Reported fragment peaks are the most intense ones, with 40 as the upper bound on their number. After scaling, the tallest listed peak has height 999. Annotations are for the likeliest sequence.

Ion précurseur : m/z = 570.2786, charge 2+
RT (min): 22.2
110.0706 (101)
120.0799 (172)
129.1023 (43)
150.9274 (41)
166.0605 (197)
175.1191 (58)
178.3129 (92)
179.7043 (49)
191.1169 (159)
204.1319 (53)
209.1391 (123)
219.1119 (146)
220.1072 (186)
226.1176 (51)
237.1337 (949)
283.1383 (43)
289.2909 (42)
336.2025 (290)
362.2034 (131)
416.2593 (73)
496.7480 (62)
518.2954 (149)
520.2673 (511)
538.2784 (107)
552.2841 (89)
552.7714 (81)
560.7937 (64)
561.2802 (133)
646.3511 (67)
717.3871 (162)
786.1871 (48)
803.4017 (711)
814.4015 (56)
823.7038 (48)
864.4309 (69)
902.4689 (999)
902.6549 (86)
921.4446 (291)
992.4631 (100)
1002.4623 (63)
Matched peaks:
m/z 204.1319: y2
m/z 362.2034: y4
m/z 518.2954: y6
m/z 646.3511: y7
m/z 717.3871: y8
m/z 864.4309: y9
m/z 921.4446: y10
m/z 992.4631: y11
m/z 496.7480: y11++
m/z 219.1119: b2
m/z 129.1023: y1-H2O
m/z 191.1169: a2
m/z 538.2784: parent-CH4SO++
m/z 561.2802: parent-H2O++
m/z 120.0799: immonium F
Sequence: FAGM(+15.99)AQGVGTGK
How sure: 0.99
Molecular formula: C48H78N14O16S
Backbone bonds with an ion: 8 of 11
Precursor neutral mass: 1138.543 Da

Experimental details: The study covers Yarrowia lipolytica and Rhodotorula toruloides. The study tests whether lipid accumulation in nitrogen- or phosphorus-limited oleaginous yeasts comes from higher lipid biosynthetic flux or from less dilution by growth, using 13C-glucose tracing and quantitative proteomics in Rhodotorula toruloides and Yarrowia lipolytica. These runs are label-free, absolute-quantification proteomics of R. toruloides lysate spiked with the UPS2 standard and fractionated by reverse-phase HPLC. Conditions of this sample: strain: IFO0880; material: cells; method: label-free data-dependent acquisition, Orbitrap Fusion Lumos. The digest was prepared with trypsin. The technique used to fragment the peptides was HCD.